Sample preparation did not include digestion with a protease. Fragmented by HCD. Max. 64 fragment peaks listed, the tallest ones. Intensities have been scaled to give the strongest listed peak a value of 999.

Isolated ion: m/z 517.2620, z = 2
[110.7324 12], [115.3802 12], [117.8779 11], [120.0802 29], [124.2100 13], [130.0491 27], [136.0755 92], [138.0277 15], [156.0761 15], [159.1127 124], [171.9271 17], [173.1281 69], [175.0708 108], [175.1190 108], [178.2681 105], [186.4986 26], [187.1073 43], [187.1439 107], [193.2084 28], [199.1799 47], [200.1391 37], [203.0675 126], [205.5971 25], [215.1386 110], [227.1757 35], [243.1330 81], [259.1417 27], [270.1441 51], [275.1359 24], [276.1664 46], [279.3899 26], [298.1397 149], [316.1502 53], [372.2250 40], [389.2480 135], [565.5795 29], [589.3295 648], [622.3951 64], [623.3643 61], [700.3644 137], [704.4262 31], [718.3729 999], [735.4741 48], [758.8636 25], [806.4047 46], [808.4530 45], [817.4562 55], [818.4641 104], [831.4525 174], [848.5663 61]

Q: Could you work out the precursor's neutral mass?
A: 1032.509 Da, i.e. (m/z − 1.00728) × 2.

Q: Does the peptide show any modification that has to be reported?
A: Modifications to report: none.

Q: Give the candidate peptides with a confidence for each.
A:
* DSIEAELTR, very strong, 99%

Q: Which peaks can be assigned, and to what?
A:
y6 718.3729
y5 589.3295
y7 831.4525
b3-H2O 298.1397
y6-H2O 700.3644
y3 389.2480
b2 203.0675
int(LT) 215.1386
a2 175.0708
y1 175.1190
int(LT-CO) 187.1439
int(IE) 243.1330
b3 316.1502
y2 276.1664
y3-NH3 372.2250
y2-NH3 259.1417

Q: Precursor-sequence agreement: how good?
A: The calculated m/z is 517.2617, so the error is +0.7 ppm.